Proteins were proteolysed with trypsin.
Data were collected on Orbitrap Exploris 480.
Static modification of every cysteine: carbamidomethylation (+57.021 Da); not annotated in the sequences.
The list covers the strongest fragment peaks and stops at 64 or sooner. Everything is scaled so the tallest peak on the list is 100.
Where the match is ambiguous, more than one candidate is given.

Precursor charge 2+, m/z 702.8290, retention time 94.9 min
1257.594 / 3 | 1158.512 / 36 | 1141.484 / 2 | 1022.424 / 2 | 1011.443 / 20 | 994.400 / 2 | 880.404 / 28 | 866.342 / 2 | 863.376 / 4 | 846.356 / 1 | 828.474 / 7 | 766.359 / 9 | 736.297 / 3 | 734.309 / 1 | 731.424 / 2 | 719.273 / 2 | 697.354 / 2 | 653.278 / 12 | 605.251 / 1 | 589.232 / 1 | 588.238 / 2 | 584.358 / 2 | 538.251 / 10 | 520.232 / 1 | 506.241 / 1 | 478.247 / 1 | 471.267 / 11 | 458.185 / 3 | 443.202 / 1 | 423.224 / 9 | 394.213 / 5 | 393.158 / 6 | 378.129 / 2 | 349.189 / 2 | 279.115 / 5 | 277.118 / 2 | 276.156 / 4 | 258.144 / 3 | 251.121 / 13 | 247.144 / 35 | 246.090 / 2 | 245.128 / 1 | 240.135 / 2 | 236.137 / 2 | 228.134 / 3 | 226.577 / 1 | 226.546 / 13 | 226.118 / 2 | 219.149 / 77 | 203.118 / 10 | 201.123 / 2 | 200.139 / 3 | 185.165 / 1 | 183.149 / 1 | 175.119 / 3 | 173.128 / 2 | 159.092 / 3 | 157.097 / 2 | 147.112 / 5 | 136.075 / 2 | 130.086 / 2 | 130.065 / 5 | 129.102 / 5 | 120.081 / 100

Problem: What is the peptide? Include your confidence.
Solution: FVFMNLDDFEK, 99%

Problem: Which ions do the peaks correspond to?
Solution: 120.081 [imm. F], 219.149 [a2], 1158.512 [y9], 247.144 [b2], 880.404 [y7], 1011.443 [y8], 251.121 [int(FM-CO)], 653.278 [y5], 538.251 [y4], 766.359 [y6], 423.224 [y3], 393.158 [int(FMN)], 147.112 [y1], 279.115 [int(FM)], 129.102 [y1-H2O], 394.213 [b3], 276.156 [y2], 863.376 [y7-NH3], 258.144 [y2-H2O], 228.134 [int(NL)], 200.139 [int(NL-CO)], 458.185 [int(NLDD)], 1257.594 [y10], 246.090 [int(MN)], 378.129 [int(DDF)], 130.086 [y1-NH3], 1141.484 [y9-NH3], 277.118 [int(FE)], 506.241 [int(FMNL)]